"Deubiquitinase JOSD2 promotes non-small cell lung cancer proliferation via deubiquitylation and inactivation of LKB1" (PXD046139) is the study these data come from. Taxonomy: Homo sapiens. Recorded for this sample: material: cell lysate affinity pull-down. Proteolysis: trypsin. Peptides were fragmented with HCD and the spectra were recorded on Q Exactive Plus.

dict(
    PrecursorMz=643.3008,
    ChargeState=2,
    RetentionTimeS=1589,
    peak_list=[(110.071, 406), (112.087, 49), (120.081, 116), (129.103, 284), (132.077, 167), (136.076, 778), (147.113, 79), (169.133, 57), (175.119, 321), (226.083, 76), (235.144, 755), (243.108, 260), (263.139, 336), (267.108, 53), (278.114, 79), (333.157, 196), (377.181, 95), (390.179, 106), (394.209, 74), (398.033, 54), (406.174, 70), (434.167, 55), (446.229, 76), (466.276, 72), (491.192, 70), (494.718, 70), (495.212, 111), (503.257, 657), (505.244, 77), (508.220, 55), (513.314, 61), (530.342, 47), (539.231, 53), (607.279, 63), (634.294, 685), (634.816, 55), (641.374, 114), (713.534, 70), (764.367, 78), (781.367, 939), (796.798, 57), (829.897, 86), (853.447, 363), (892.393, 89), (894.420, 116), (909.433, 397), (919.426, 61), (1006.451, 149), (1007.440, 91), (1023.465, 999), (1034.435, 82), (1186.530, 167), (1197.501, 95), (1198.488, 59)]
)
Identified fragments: immonium R-NH3 112.087; immonium F 120.081; immonium Y 136.076; y1 175.119; a2 235.144; int. NQ 243.108; b2 263.139; int. YN 278.114; b3 377.181; int. NQF 390.179; int. YNQ 406.174; y5 503.257; b4 505.244; y6 634.294; y7 781.367; y8-NH3 892.393; y9 1023.465; y10 1186.530
Possible identities:
1. VYNQFMGGVDR	0.99
Chemical formula: C56H84N16O17S
Monoisotopic mass: 1284.5921 Da
Precursor mass error: -3.9 ppm
Bond coverage: 7 of 10
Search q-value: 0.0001
Neutral mass: 1284.587 Da
Order not fixed by the main ion series: G7-D10